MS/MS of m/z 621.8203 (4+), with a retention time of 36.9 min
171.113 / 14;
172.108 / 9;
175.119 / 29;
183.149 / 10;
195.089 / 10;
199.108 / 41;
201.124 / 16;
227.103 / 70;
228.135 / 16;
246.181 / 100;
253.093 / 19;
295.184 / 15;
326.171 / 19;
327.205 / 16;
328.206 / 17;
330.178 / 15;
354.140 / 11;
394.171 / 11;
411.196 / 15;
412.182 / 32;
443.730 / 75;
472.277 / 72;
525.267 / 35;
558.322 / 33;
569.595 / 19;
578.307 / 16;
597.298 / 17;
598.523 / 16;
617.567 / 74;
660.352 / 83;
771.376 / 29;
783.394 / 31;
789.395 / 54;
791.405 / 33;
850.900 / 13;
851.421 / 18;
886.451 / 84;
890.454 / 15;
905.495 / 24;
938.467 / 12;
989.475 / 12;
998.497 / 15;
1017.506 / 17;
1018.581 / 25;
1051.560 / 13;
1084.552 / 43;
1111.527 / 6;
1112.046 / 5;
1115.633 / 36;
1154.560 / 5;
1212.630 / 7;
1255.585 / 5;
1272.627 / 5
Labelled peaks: 246.181 is y(2)+ +VK, 472.277 is y(4)+ +PE, 660.352 is y(6)+ +ST, 789.395 is y(7)+ +E, 886.451 is y(8)+ +P, 443.730 is y(8)++, 1084.552 is y(10)+ +PT, 783.394 is y(14)++, 890.454 is y(16)++ +TI, 1272.627 is b(11)+, 411.196 is b(4)-H2O+, 412.182 is b(4)-NH3+, 525.267 is b(5)-NH3+, 1154.560 is b(10)-NH3+, 1255.585 is b(11)-NH3+, 791.405 is b(14)-NH3++, 998.497 is b(18)-NH3++, 1111.527 is b(20)-NH3++, 617.567 is precursor-NH3++++, 171.113 is PT-CO internal, 199.108 is PT internal, 227.103 is PE internal, 253.093 is DH internal, 326.171 is PEV internal, 327.205 is TKP internal, 354.140 is DHT internal
Proposed peptides:
  QGKDIYTIDHTKPTPESTPEVK (probable, 90%)
Modifications: none
Formula: C109H174N28O38
Calculated monoisotopic mass: 2483.2544 Da
Precursor error: -0.9 ppm
Intensity explained: 68%
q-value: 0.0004
Source protein: Lysine-specific demethylase 4C (Kdm4c, Q8VCD7)
Protein positions: 336-357
Species: Mus musculus
Measured neutral mass: 2483.252 Da

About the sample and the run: Sample from Mus musculus. Sample details: material: nuclear extract; extract: GFP-trap immunoprecipitate. Digestion of the proteins employed trypsin. Fragmentation was carried out by HCD, with Q Exactive HF-X as the instrument.